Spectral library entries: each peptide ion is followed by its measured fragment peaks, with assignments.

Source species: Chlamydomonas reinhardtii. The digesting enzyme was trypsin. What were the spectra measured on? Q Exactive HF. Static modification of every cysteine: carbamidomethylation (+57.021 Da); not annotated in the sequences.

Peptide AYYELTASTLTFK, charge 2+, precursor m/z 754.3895
m/z 110.07 I 2
m/z 131.12 I 1
m/z 136.08 I 26 [imm Y]
m/z 143.12 I 2
m/z 147.11 I 4 [y1]
m/z 155.08 I 1
m/z 159.09 I 2
m/z 175.12 I 7
m/z 185.13 I 1
m/z 187.14 I 1 [int LT-CO]
m/z 198.09 I 1
m/z 207.11 I 20 [a2]
m/z 211.14 I 2
m/z 215.14 I 4 [int LT]
m/z 225.12 I 3
m/z 228.13 I 2
m/z 237.12 I 7
m/z 239.15 I 3
m/z 242.15 I 21
m/z 255.15 I 2
m/z 257.20 I 5
m/z 259.17 I 2
m/z 265.12 I 12 [int YE-CO]
m/z 268.17 I 2
m/z 293.11 I 19 [int YE]
m/z 294.18 I 7 [y2]
m/z 299.14 I 5
m/z 341.14 I 4
m/z 353.14 I 4
m/z 362.21 I 4 [int LTF]
m/z 393.25 I 3
m/z 395.23 I 14 [y3]
m/z 398.17 I 8 [b3]
m/z 406.20 I 5 [int YEL]
m/z 414.49 I 4
m/z 415.23 I 6
m/z 435.24 I 4
m/z 446.85 I 4
m/z 450.23 I 5
m/z 469.21 I 14
m/z 479.26 I 5
m/z 489.23 I 6
m/z 499.22 I 6
m/z 508.32 I 8 [y4]
m/z 577.27 I 7
m/z 585.83 I 11
m/z 609.36 I 11 [y5]
m/z 651.33 I 4
m/z 655.33 I 8
m/z 681.08 I 9
m/z 696.39 I 21 [y6]
m/z 699.27 I 4
m/z 767.42 I 48 [y7]
m/z 806.41 I 14
m/z 829.46 I 77
m/z 857.45 I 18
m/z 868.47 I 80 [y8]
m/z 981.55 I 71 [y9]
m/z 1110.61 I 24 [y10]
m/z 1164.60 I 100
Confidence: 0.99